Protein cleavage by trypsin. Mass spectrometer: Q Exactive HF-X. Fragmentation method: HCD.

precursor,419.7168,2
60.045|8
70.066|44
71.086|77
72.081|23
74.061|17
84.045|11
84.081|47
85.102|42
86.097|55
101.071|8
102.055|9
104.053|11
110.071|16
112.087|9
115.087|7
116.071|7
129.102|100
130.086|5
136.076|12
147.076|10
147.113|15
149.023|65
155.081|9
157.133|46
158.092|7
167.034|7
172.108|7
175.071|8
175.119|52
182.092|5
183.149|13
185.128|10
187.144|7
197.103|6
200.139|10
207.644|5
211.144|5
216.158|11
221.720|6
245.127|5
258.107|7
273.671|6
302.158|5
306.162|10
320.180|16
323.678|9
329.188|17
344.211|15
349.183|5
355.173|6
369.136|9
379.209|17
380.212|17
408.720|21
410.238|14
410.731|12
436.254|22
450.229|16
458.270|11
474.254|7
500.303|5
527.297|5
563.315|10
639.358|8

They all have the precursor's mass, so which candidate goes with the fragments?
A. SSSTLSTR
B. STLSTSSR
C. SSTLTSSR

Final answer: C, SSTLTSSR. Matched b and y ions: 2 for A, 3 for B and 5 for C.

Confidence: 99%
Fragment assignments: {"60.045": "a1", "74.061": "imm T", "86.097": "imm L/I", "112.087": "imm R-NH3", "147.076": "a2", "158.092": "y1-NH3", "175.071": "b2", "175.119": "y1", "245.127": "y2-NH3", "258.107": "b3-H2O", "323.678": "y6-H2O^2+", "349.183": "y3", "450.229": "y4", "563.315": "y5"}